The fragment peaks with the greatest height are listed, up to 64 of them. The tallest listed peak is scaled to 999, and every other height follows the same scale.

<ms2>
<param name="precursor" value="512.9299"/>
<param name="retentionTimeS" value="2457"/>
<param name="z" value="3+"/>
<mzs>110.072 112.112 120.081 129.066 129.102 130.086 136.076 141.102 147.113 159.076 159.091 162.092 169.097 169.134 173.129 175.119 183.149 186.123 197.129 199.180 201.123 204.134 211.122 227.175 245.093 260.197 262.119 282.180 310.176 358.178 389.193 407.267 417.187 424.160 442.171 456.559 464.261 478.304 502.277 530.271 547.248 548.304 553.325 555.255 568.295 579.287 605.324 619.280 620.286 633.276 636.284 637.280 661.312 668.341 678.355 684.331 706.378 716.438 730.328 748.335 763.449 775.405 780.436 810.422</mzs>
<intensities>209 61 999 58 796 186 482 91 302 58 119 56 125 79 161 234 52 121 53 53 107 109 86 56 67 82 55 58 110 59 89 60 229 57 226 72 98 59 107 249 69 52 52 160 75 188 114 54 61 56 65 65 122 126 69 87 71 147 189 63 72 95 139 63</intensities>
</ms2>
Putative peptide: (ac)-FDHILYTGSTGVGK
Probability correct: 80%
Could also be: none of these, 20%
Precursor neutral mass: 1535.768 Da
What each peak is: Imm-H = 110.072, Imm-F = 120.081, y1-H2O = 129.102, y1-NH3 = 130.086, Imm-Y = 136.076, y1 = 147.113, a1 = 162.092, y2-H2O = 186.123, y2 = 204.134, b3-H2O = 424.160, b3 = 442.171, y6 = 548.304, b4 = 555.255, y7 = 605.324, b5 = 668.341, y8 = 706.378

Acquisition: Sampled organism(s): Homo sapiens. Digestion: trypsin. Precursors were fragmented using HCD; instrument: Orbitrap Fusion Lumos.